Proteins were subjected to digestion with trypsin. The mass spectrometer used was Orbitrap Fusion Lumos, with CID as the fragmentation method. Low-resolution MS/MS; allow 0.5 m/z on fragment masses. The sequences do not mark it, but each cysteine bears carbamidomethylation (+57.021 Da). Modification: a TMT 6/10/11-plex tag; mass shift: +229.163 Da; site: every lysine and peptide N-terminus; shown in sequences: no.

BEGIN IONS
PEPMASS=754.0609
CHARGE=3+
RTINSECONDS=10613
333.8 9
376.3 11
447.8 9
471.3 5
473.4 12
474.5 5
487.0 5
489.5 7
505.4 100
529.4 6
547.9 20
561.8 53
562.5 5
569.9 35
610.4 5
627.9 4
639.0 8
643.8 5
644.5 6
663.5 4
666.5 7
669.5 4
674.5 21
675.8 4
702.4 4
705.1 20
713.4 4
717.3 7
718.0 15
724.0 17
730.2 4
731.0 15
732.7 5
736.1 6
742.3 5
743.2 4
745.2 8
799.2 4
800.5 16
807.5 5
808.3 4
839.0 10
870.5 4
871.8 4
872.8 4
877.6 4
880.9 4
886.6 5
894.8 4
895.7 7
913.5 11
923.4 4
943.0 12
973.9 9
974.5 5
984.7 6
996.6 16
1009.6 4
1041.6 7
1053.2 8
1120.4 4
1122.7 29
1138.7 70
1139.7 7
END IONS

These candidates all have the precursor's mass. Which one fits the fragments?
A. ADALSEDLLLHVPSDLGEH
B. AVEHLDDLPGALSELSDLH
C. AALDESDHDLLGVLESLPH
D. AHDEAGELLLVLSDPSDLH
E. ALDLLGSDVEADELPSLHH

B, peptide AVEHLDDLPGALSELSDLH.

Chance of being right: 99%
Peak labels: b4++ 333.8 | b6++ 447.8 | y4 471.3 | b7++ 505.4 | b3 529.4 | b8++ 561.8 | y11++ 569.9 | b9++ 610.4 | b10++ 639.0 | b4 666.5 | b11++ 674.5 | y6 713.4 | b12++ 731.0 | y7 800.5 | b14++ 839.0 | y8 913.5 | y9 984.7 | b17++ 996.6 | b7 1009.6 | y10 1041.6 | b18++ 1053.2 | b8 1122.7 | y11 1138.7 | y11 13C 1139.7